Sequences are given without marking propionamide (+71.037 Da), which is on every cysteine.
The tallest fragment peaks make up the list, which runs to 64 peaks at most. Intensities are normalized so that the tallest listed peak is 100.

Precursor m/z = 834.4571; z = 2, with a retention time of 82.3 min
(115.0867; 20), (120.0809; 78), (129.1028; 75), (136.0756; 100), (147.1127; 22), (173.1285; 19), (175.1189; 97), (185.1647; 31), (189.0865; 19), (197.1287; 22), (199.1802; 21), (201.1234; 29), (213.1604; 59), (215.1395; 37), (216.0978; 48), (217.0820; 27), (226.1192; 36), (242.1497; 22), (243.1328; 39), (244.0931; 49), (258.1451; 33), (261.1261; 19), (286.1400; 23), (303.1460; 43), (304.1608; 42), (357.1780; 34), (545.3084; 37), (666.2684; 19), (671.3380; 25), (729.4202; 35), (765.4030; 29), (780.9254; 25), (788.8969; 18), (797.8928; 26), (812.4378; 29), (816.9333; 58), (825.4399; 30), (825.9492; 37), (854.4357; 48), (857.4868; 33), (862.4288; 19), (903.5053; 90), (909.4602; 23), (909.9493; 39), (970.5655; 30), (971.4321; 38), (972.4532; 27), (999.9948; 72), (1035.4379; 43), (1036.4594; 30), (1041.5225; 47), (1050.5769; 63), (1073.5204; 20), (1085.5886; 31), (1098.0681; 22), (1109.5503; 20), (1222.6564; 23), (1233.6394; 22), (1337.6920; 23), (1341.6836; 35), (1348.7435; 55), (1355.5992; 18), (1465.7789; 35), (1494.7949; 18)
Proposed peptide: YRGQIFPTVNGLFR
Certainty: 0.90
Mods: none; Calculated mass: 1666.8944 Da; Share of listed intensity explained: 28%; Cleavages seen: 5 of 13; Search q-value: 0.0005; Source protein: Transcription elongation factor SPT6 (SUPT6H, Q7KZ85); Position in protein: 1496-1509; Organism: Homo sapiens; Precursor neutral mass: 1666.900 Da; Order not shown by the fragments: Y1-R2, G3-I5, P7-G11, L12-F13
Ions assigned: {"y1": 175.1189, "y8": 903.5053, "y9": 1050.5769, "y12": 1348.7435, "b6": 765.4030, "b11": 1233.6394, "b2-NH3": 303.1460, "p-H2O^2": 825.4399, "p-NH3^2": 825.9492, "imm F": 120.0809, "imm Y": 136.0756}

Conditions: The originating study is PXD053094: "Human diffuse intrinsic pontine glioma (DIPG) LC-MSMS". The biological material was derived from Homo sapiens. Sample details: material: anti-Flag immunoprecipitate from whole-cell lysate; extract: Flag affinity pull-down, SDS-PAGE gel bands. Peptides were generated by digestion with trypsin. Acquisition details: instrument Q Exactive HF, fragmentation HCD.